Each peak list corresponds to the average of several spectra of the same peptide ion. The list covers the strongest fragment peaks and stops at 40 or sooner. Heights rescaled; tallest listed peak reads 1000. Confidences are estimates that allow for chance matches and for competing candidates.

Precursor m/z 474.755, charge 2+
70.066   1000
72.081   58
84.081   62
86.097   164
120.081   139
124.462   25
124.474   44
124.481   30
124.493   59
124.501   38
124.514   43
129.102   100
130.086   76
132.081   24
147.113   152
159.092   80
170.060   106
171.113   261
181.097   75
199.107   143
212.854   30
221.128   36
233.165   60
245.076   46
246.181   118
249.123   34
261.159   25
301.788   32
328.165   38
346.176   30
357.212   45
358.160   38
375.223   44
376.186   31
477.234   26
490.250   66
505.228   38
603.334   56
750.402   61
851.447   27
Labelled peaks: 147.11 y1, 246.18 y2, 375.22 y3, 490.25 y4, 603.33 y5, 750.40 y6, 851.45 y7, 199.11 b2, 346.18 b3, 129.10 y1-H2O, 130.09 y1-NH3, 357.21 y3-H2O, 181.10 b2-H2O, 328.17 b3-H2O, 171.11 a2, 221.13 internal-TF-CO, 233.17 internal-FI-CO, 245.08 internal-DE, 249.12 internal-TF, 261.16 internal-FI, 358.16 internal-IDE, 376.19 internal-FID, 477.23 internal-TFID, 505.23 internal-FIDE, 70.07 imm(P), 72.08 imm(V), 84.08 imm(K-NH3), 86.10 imm(L/I), 120.08 imm(F)
Best hit: PTFIDEVK [99%]
PTMs: none | Theoretical neutral mass: 947.4964 Da | From protein: Modulator of FtsH protease HflK (hflK, P0ABC7) | Species: Escherichia coli

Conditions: Species sampled: Escherichia coli. Acquired with HCD fragmentation.